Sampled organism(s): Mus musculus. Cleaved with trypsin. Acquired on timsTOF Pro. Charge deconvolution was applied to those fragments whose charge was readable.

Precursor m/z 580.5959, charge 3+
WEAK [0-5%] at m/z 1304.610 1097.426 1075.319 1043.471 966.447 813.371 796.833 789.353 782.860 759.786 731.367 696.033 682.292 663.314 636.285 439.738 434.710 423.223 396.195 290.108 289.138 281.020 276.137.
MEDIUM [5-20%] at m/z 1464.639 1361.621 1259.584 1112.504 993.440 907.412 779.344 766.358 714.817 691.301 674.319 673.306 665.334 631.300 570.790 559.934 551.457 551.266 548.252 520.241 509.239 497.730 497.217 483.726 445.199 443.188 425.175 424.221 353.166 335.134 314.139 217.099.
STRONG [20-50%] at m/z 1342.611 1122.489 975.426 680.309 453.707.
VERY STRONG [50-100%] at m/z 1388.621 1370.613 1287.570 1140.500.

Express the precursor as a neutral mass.
That works out to 1738.766 Da: (m/z − 1.00728) × 3.

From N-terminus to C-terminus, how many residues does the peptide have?
The peptide is 13 residues long.

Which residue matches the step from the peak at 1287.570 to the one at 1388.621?
A gap of 101.051 fits threonine (T), residue mass 101.048.

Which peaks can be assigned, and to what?
| m/z | ion |
|---|---|
| 551.266 | b4 |
| 276.137 | b4(2+) |
| 680.309 | b5 +E |
| 453.707 | b7(2+) +PE |
| 993.440 | b8 +S |
| 497.217 | b8(2+) |
| 1140.500 | b9 +F |
| 1287.570 | b10 +F |
| 1388.621 | b11 +T |
| 975.426 | b8-H2O |
| 1122.489 | b9-H2O |
| 1370.613 | b11-H2O |
| 779.344 | b12-NH3(2+) |
| 1112.504 | a9 |
| 1259.584 | a10 |

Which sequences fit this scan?
1. RQHEEPESFFTWF (prob. 99%)

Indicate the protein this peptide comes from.
Protein SET (Set, Q9EQU5), residues 193 to 205.

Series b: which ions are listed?
b4, b5, b7, b8, b9, b10 and b11.

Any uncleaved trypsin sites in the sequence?
1 missed, following R1.

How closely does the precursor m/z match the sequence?
By calculation the m/z is 580.5986, which means an error of -4.6 ppm.